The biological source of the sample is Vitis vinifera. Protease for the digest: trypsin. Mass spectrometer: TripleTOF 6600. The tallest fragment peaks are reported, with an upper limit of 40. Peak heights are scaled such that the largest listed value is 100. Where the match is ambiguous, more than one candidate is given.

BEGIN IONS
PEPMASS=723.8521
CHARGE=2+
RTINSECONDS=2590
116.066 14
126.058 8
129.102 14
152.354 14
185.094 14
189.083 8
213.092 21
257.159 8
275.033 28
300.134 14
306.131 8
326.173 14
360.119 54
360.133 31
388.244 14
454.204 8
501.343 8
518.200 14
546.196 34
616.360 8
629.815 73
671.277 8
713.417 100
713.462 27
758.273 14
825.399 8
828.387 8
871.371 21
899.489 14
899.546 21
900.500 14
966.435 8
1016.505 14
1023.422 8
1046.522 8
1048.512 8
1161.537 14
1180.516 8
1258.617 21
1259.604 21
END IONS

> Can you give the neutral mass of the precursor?
Neutral mass = 2 × (m/z − 1.00728) = 1445.690 Da.

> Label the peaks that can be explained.
y1-H2O 129.102; b2 189.083; y2-H2O 257.159; int. PDL 326.173; int. PDM(ox) 360.119; y3 388.244; y4 501.343; int. PDM(ox)W 546.196; y5 616.360; y10^2 629.815; y6 713.417; int. PDM(ox)WPD 758.273; y7 899.489; y7 M+1 900.500; y8 1046.522; y9 1161.537; y10 1258.617; y10 M+1 1259.604

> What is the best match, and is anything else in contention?
1. STPDM(ox)WPDLIQK (very high, 99%)

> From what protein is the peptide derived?
Beta-galactosidase (VIT_06s0004g03020, D7SKW9), residues 52 to 63; it is shared, with other genes numbering 2.

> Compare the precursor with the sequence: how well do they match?
Compared with the calculated m/z (723.8503), the error amounts to +2.5 ppm.

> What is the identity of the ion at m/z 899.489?
The peak at m/z 899.489 is y7: the last 7 residues (WPDLIQK), charge 1+.

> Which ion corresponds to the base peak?
m/z 713.417: y6, the last 6 residues (PDLIQK), charge 1+.